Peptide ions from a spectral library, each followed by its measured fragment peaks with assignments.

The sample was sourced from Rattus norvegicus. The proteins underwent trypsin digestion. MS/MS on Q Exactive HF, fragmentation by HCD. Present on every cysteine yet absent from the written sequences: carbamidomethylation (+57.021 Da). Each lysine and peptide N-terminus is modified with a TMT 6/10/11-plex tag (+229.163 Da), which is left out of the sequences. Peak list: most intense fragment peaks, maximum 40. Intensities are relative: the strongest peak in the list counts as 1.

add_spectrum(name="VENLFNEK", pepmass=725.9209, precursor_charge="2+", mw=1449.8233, masses=np.array([110.072, 120.081, 136.076, 217.155, 217.178, 217.198, 230.171, 248.181, 301.208, 301.245, 304.303, 329.239, 376.276, 441.767, 458.285, 477.288, 505.323, 572.324, 600.389, 612.356, 619.362, 641.417, 685.410, 717.407, 721.412, 766.434, 832.480, 879.514, 946.521, 953.565, 993.555, 1024.609, 1075.566, 1093.580, 1122.593, 1123.612, 1221.664, 1276.684, 1292.695, 1293.706]), heights=np.array([0.113, 0.101, 0.126, 0.229, 0.326, 0.096, 1.000, 0.196, 0.111, 0.199, 0.109, 0.406, 0.456, 0.155, 0.322, 0.159, 0.179, 0.258, 0.088, 0.545, 0.204, 0.096, 0.219, 0.483, 0.144, 0.211, 0.189, 0.130, 0.093, 0.142, 0.190, 0.082, 0.179, 0.142, 0.370, 0.177, 0.163, 0.107, 0.201, 0.613]), assignment=["", "imm. F", "", "", "", "", "tag ion", "", "", "a1", "", "b1", "y1", "", "b2", "", "y2", "b3", "", "", "y3", "", "b4", "prec-NH3++", "", "y4", "b5", "y5", "b6", "", "y6", "", "b7", "", "y7", "", "", "", "", ""])
Estimated confidence: confident, 99%

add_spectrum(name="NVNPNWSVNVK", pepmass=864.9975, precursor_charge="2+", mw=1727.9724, masses=np.array([107.967, 110.072, 216.697, 216.721, 230.171, 248.181, 312.178, 316.219, 344.214, 376.276, 415.288, 443.282, 457.298, 475.347, 529.331, 557.326, 589.389, 688.459, 768.418, 775.492, 825.515, 847.967, 855.987, 856.484, 926.501, 954.501, 961.566, 1041.532, 1075.603, 1140.606, 1141.590, 1172.664, 1254.650, 1286.707, 1353.713, 1385.777, 1499.830, 1570.878, 1571.855, 1573.863]), heights=np.array([0.104, 0.072, 0.188, 0.105, 0.613, 0.115, 0.065, 0.075, 0.578, 0.598, 0.234, 0.489, 0.084, 0.180, 0.109, 1.000, 0.383, 0.152, 0.146, 0.291, 0.115, 0.070, 0.077, 0.717, 0.083, 0.144, 0.150, 0.096, 0.057, 0.071, 0.054, 0.535, 0.107, 0.231, 0.117, 0.080, 0.068, 0.096, 0.224, 0.248]), assignment=["", "", "", "", "tag ion", "", "", "a1", "b1", "y1", "a2", "b2", "", "y2", "a3", "b3", "y3", "y4", "b5", "y5", "", "", "prec-H2O++", "prec-NH3++", "a6", "b6", "y6", "b7", "y7", "b8", "", "y8", "b9", "y9", "b10", "y10", "", "", "", ""])
Estimated confidence: confident, 99%

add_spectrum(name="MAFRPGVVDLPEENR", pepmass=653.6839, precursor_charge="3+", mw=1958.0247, masses=np.array([102.055, 110.072, 112.087, 136.076, 175.119, 230.171, 248.180, 272.135, 289.162, 297.712, 304.282, 321.714, 368.212, 371.230, 376.275, 418.205, 432.252, 513.359, 546.345, 566.811, 601.833, 644.299, 658.375, 718.389, 748.431, 757.387, 771.420, 798.476, 799.920, 835.948, 872.441, 893.455, 900.957, 901.460, 901.961, 961.516, 962.531, 971.490, 987.380, 1224.614]), heights=np.array([0.121, 0.330, 0.142, 0.133, 0.326, 0.438, 0.173, 0.145, 0.726, 0.169, 0.119, 0.214, 0.210, 0.163, 0.352, 0.247, 0.121, 0.142, 0.106, 0.118, 1.000, 0.325, 0.208, 0.273, 0.157, 0.779, 0.251, 0.141, 0.110, 0.328, 0.279, 0.108, 0.182, 0.247, 0.344, 0.107, 0.113, 0.148, 0.175, 0.223]), assignment=["imm. E", "", "imm. R-NH3", "", "y1", "tag ion", "", "y2-NH3", "y2", "", "", "", "b4++", "", "", "y3", "b2", "", "", "", "b9++", "y5", "b10++", "b4-NH3", "", "y6", "b12++", "", "y14++", "b13++", "", "", "", "", "", "", "", "y8", "", "y11"])
Estimated confidence: confident, 99%

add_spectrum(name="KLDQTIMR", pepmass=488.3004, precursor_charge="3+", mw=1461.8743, masses=np.array([110.072, 112.087, 120.081, 158.092, 175.119, 188.159, 217.388, 217.412, 230.171, 248.181, 289.133, 343.255, 372.282, 376.276, 408.274, 444.303, 457.326, 457.827, 461.275, 482.298, 522.828, 546.383, 565.371, 579.370, 584.361, 608.867, 617.358, 645.377, 648.351, 652.882, 653.385, 653.885, 683.442, 686.404, 757.520, 816.477, 817.464, 818.463, 819.462, 820.469]), heights=np.array([0.223, 0.050, 0.105, 0.086, 0.414, 0.053, 0.108, 0.088, 0.826, 0.364, 0.056, 0.055, 0.059, 0.275, 0.311, 0.051, 0.504, 1.000, 0.055, 0.054, 0.238, 0.110, 0.055, 0.143, 0.052, 0.073, 0.051, 0.056, 0.186, 0.132, 0.331, 0.340, 0.058, 0.103, 0.083, 0.052, 0.066, 0.106, 0.149, 0.162]), assignment=["", "imm. R-NH3", "", "y1-NH3", "y1", "", "", "", "tag ion", "", "y2-NH3", "", "", "", "b3++", "", "", "", "", "prec-H2O+++", "b5++", "", "", "b6++", "", "", "", "", "y5", "", "", "", "", "", "", "", "", "", "", ""])
Estimated confidence: confident, 99%

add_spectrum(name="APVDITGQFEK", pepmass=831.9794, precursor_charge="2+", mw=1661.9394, masses=np.array([110.072, 120.081, 136.076, 169.134, 173.149, 175.120, 176.159, 230.171, 248.181, 273.213, 301.208, 312.158, 315.259, 343.255, 376.277, 489.199, 497.331, 505.322, 612.357, 652.389, 681.881, 685.407, 699.381, 725.447, 780.450, 799.926, 822.967, 823.479, 826.491, 837.466, 938.518, 1011.563, 1051.604, 1166.630, 1287.674, 1362.749, 1433.792, 1504.852, 1505.828, 1506.822]), heights=np.array([0.126, 0.087, 0.081, 0.054, 0.055, 0.111, 0.064, 0.986, 0.256, 0.358, 1.000, 0.103, 0.171, 0.457, 0.473, 0.090, 0.104, 0.135, 0.649, 0.172, 0.092, 0.054, 0.054, 0.112, 0.062, 0.063, 0.104, 0.132, 0.074, 0.204, 0.265, 0.062, 0.361, 0.124, 0.091, 0.567, 0.107, 0.132, 0.239, 0.247]), assignment=["", "imm. F", "", "", "", "", "", "tag ion", "", "a1", "b1", "internal PVD", "", "", "y1", "", "b3", "y2", "b4", "y3", "y10++", "", "", "b5", "y4", "", "prec-H2O++", "", "b6", "y5", "y6", "b8", "y7", "y8", "b10", "y10", "", "", "", ""])
Estimated confidence: confident, 99%